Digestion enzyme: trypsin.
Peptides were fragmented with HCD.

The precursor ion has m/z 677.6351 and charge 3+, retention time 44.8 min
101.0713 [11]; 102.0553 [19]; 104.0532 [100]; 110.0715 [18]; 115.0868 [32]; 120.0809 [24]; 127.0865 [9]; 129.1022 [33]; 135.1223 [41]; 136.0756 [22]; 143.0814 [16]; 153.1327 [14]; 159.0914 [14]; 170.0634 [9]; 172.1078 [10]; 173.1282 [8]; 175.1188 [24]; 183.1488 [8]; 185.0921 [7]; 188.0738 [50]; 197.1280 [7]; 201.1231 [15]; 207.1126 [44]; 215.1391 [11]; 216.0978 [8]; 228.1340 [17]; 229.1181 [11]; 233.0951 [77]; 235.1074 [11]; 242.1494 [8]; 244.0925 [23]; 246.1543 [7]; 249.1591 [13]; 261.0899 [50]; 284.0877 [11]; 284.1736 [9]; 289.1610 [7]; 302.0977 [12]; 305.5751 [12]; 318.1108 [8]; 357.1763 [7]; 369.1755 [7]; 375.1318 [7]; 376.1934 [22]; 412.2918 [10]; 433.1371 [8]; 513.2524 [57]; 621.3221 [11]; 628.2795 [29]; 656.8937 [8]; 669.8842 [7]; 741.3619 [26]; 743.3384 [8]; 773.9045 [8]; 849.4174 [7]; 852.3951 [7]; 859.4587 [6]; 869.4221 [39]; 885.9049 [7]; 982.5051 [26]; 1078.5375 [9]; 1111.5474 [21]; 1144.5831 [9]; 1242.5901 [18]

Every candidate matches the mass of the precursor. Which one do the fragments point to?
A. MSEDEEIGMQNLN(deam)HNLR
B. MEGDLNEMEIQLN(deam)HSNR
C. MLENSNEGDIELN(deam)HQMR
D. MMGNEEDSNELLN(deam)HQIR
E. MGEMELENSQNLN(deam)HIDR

Candidate B, MEGDLNEMEIQLN(deam)HSNR. Compare the matched b and y ions: 1 for A, 15 for B, 1 for C, 1 for D and 2 for E.

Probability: 99%
Assigned peaks:
m/z 101.07: imm. Q
m/z 102.06: imm. E
m/z 104.05: imm. M
m/z 110.07: imm. H
m/z 175.12: y1
m/z 201.12: internal DL-CO
m/z 216.10: internal NE-CO
m/z 228.13: internal LN
m/z 229.12: internal DL
m/z 233.10: a2
m/z 242.15: internal IQ
m/z 244.09: internal NE
m/z 261.09: b2
m/z 284.09: internal EGD-H2O
m/z 289.16: y2
m/z 302.10: internal EGD
m/z 318.11: b3
m/z 357.18: internal LNE
m/z 375.13: internal NEM
m/z 376.19: y3
m/z 433.14: b4
m/z 513.25: y4
m/z 628.28: y5
m/z 741.36: y6
m/z 743.34: y12++
m/z 852.40: y7-NH3
m/z 869.42: y7
m/z 885.90: y15++
m/z 982.51: y8
m/z 1111.55: y9
m/z 1242.59: y10